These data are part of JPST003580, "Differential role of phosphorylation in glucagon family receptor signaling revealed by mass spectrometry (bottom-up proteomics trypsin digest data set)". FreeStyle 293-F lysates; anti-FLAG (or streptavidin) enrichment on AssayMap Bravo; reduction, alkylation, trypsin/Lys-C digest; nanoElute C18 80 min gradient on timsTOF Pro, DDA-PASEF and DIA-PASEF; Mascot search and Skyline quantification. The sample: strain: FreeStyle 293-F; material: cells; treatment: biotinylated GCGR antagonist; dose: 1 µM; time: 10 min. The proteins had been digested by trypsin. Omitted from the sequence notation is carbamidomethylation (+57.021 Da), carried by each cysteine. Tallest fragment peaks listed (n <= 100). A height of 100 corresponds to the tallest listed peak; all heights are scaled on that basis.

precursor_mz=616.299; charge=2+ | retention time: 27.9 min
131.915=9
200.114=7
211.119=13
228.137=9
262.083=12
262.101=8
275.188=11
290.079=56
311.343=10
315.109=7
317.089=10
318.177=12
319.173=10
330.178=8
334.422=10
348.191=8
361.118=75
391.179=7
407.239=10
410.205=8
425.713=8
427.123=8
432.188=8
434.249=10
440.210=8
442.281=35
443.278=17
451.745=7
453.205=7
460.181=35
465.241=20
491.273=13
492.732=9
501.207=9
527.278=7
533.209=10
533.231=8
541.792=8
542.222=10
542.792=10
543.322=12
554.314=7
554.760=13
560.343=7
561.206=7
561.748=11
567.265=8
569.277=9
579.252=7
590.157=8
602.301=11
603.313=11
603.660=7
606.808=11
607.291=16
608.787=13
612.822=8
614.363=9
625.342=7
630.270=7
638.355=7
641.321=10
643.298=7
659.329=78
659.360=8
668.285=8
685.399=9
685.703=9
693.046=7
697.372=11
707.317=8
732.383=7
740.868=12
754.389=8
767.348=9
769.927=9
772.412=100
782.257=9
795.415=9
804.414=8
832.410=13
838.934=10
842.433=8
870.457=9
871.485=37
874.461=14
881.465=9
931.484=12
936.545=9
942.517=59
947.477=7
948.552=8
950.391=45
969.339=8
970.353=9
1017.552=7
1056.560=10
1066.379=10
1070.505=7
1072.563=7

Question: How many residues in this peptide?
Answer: Residue count: 11.

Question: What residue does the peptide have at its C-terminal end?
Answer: Lysine, written K.

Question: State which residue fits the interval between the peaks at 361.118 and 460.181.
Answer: They sit 99.063 apart, and that matches valine (V) (residue mass 99.068).

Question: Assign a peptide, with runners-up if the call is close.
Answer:
* CEAVIGHFNGK [99%]

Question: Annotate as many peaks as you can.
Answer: a2 (262.083); b2 (290.079); y3 (318.177); b3 (361.118); internal VIGH (407.239); a4 (432.188); b4 (460.181); y4 (465.241); y10-H2O++ (527.278); y5 (602.301); precursor-H2O++ (607.291); y6 (659.329); b7 (767.348); y7 (772.412); y8 (871.485); y9 (942.517)

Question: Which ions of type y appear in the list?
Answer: y3, y4, y5, y6, y7, y8 and y9.

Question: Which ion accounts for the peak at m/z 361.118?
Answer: The peak at m/z 361.118 is b3: the first 3 residues (CEA), charge 1+.

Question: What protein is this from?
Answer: RNA-binding motif, single-stranded-interacting protein 1 (RBMS1, P29558), residues 194 to 204.